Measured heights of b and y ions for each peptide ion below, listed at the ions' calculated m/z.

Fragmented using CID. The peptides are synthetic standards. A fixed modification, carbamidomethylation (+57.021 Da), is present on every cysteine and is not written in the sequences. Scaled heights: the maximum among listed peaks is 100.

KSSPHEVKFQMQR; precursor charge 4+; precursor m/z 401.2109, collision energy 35
152.09 1 b3++
152.09 1 y2++
175.12 5 y1
200.61 1 b4++
216.13 1 b2
217.61 1 y3++
269.14 3 b5++
281.64 1 y4++
298.50 1 b8+++
303.17 4 b3
303.18 4 y2
312.84 1 y7+++
333.66 1 b6++
355.18 3 y5++
383.20 8 b7++
390.21 6 b10+++
401.54 3 y9+++
419.22 5 y6++
434.22 43 y3
447.25 1 b8++
462.90 6 y11+++
468.76 17 y7++
491.91 100 y12+++
533.28 27 y8++
562.28 3 y4
601.81 5 y9++
650.33 7 b11++
650.33 7 y10++
666.32 1 b6
709.35 3 y5
714.36 1 b12++
737.37 1 y12++
765.39 1 b7
837.44 1 y6
893.48 1 b8
936.51 1 y7
1040.55 1 b9
1065.55 1 y8

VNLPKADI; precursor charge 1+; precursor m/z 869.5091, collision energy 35
318.17 1 y3
327.20 1 b3
424.26 2 b4
446.26 4 y4
543.31 100 y5
552.35 6 b5
623.39 33 b6
656.40 25 y6
738.41 58 b7
770.44 3 y7

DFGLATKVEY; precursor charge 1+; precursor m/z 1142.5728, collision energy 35
320.12 1 b3
410.19 1 y3
433.21 3 b4
504.25 10 b5
538.29 9 y4
605.29 18 b6
639.33 12 y5
710.37 8 y6
733.39 13 b7
823.46 2 y7
832.46 100 b8
880.48 7 y8
961.50 75 b9
1027.55 34 y9

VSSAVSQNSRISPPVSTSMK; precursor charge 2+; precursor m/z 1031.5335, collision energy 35
345.18 2 b4
365.19 4 y3
444.25 3 b5
466.23 5 y4
523.78 1 y10++
531.28 1 b6
553.27 16 y5
601.83 1 y11++
652.33 1 y6
657.34 1 b13++
659.34 1 b7
702.37 3 y13++
705.87 1 b14++
749.39 5 y7
755.40 3 b15++
766.40 1 y14++
773.38 2 b8
798.92 2 b16++
809.91 11 y15++
846.44 77 y8
849.44 2 b17++
859.45 11 y16++
860.41 2 b9
892.96 1 b18++
894.97 3 y17++
933.47 17 y9
938.48 11 y18++
958.48 5 b19++
982.00 9 y19++
1016.51 19 b10
1046.56 4 y10
1129.60 16 b11
1202.66 2 y11
1216.63 100 b12
1289.69 8 y12
1313.68 2 b13
1403.73 10 y13
1410.73 1 b14
1509.80 34 b15
1531.79 3 y14
1596.83 7 b16
1618.82 15 y15
1697.88 5 b17
1717.89 2 y16
1784.91 6 b18
1875.96 1 y18
1915.95 3 b19

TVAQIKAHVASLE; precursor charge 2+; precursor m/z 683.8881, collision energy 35
201.12 11 b2
261.14 12 y2
272.16 11 b3
321.20 1 b6++
328.17 3 y6++
348.18 9 y3
356.72 2 b7++
400.22 16 b4
419.21 16 y4
425.25 7 b8++
427.74 5 y8++
474.78 7 b9++
484.28 3 y9++
510.30 37 b10++
513.30 24 b5
518.28 15 y5
548.31 5 y10++
553.82 35 b11++
583.83 95 y11++
610.36 100 b12++
633.36 6 y12++
641.40 7 b6
655.34 30 y6
712.44 11 b7
726.38 19 y7
849.49 26 b8
854.47 51 y8
948.56 49 b9
967.56 29 y9
1019.60 59 b10
1095.62 6 y10
1106.63 12 b11
1166.65 20 y11
1219.72 2 b12

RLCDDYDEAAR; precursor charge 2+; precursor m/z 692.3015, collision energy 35
246.16 1 y2
270.19 2 b2
281.14 1 y5++
317.19 19 y3
362.67 1 y6++
412.17 1 b6++
420.18 1 y7++
430.22 3 b3
446.24 84 y4
469.69 1 b7++
477.69 1 y8++
534.21 3 b8++
545.25 66 b4
561.26 3 y5
569.73 2 b9++
605.25 1 b10++
614.25 1 y10++
660.28 77 b5
724.33 74 y6
823.34 7 b6
839.35 64 y7
938.37 100 b7
954.38 5 y8
1067.41 28 b8
1114.41 5 y9
1138.45 11 b9
1209.48 17 b10
1227.49 10 y10

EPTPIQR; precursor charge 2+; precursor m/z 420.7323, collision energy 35
175.12 24 y1
227.10 1 b2
257.16 21 y4++
303.18 47 y2
307.68 29 y5++
328.15 1 b3
356.21 1 y6++
416.26 2 y3
513.31 100 y4
538.29 1 b5
614.36 6 y5
666.35 1 b6

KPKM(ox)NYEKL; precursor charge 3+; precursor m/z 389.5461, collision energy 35
132.10 4 y1
226.15 5 b2
251.15 1 b4++
260.20 4 y2
276.66 3 y4++
308.17 2 b5++
333.68 11 y5++
354.25 9 b3
389.24 1 y3
389.70 1 b6++
407.19 3 y6++
454.22 8 b7++
471.24 5 y7++
501.29 2 b4
518.27 11 b8++
519.77 100 y8++
552.30 4 y4
666.35 1 y5
778.39 1 b6
813.38 1 y6
907.43 1 b7
941.48 1 y7

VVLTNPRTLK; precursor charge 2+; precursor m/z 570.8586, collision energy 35
199.14 18 b2
260.20 1 y2
307.70 1 y5++
312.23 7 b3
361.24 3 y3
364.72 6 y6++
390.74 1 b7++
413.28 7 b4
415.25 14 y7++
441.26 1 b8++
471.79 100 y8++
497.81 2 b9++
517.35 3 y4
521.32 22 y9++
527.32 7 b5
614.40 47 y5
624.37 1 b6
728.44 30 y6
780.47 5 b7
829.49 45 y7
881.52 4 b8
942.57 48 y8
994.60 11 b9
1041.64 1 y9

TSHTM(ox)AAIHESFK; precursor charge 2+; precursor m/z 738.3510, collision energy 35
294.18 3 y2
323.14 1 b6++
326.15 6 b3
380.70 1 y6++
381.21 15 y3
427.19 7 b4
451.74 1 y8++
483.73 1 b9++
510.26 15 y4
525.26 1 y9++
548.25 5 b10++
574.23 8 b5
575.78 4 y10++
591.76 11 b11++
644.31 100 y11++
645.27 11 b6
647.31 40 y5
665.30 9 b12++
716.30 26 b7
760.40 17 y6
829.39 20 b8
831.44 23 y7
902.47 23 y8
966.45 11 b9
1049.51 21 y9
1095.49 15 b10
1150.56 31 y10
1182.52 5 b11
1287.61 1 y11
1329.59 3 b12

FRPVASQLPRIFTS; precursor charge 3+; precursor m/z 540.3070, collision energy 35
201.12 2 b3++
207.10 7 y2
250.65 1 b4++
286.17 1 b5++
304.18 2 b2
312.18 1 y5++
329.69 3 b6++
354.17 4 y3
360.71 15 y6++
393.72 14 b7++
401.23 1 b3
417.25 9 y7++
450.26 100 b8++
467.25 4 y4
481.28 5 y8++
500.30 3 b4
560.31 1 y10++
571.34 5 b5
576.84 3 b10++
623.35 2 y5
633.38 11 b11++
658.37 4 b6
658.37 4 y12++
706.91 92 b12++
720.40 76 y6
736.42 1 y13++
757.44 81 b13++
786.43 16 b7
833.49 8 y7
899.51 8 b8
961.55 1 y8

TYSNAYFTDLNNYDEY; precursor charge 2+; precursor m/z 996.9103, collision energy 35
311.12 4 y2
352.15 1 b3
426.15 7 y3
466.19 3 b4
537.23 14 b5
589.21 9 y4
700.29 51 b6
703.26 15 y5
817.30 45 y6
847.36 38 b7
930.38 38 y7
948.41 36 b8
1045.41 44 y8
1063.44 23 b9
1146.46 66 y9
1176.52 44 b10
1290.56 23 b11
1293.53 100 y10
1404.61 14 b12
1456.59 29 y11
1527.63 7 y12
1567.67 22 b13
1641.67 1 y13
1682.70 13 b14
1811.74 3 b15

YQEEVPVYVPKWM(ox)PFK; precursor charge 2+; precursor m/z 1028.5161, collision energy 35
292.13 1 b2
294.18 1 y2
391.23 5 y3
421.17 3 b3
538.27 3 y4
550.21 6 b4
606.32 2 y9++
649.28 12 b5
704.38 9 y11++
724.35 4 y5
753.91 6 y12++
818.43 3 y13++
833.40 2 b13++
845.40 5 b7
852.44 4 y6
881.93 8 b14++
882.96 8 y14++
949.50 48 y7
955.46 14 b15++
1008.47 9 b8
1048.56 11 y8
1107.54 9 b9
1204.59 1 b10
1211.63 16 y9
1310.70 2 y10
1407.75 100 y11
1506.82 4 y12
1518.76 1 b12
1635.86 1 y13
1665.80 5 b13
1762.85 1 b14
1764.90 2 y14

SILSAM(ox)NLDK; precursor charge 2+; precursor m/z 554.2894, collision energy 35
201.12 25 b2
262.14 7 y2
314.21 12 b3
375.22 2 y3
397.69 1 y7++
401.24 9 b4
454.23 100 y8++
472.28 1 b5
489.27 4 y4
619.31 2 b6
636.30 15 y5
707.34 26 y6
733.35 1 b7
794.37 52 y7
846.44 6 b8
907.46 85 y8
961.47 10 b9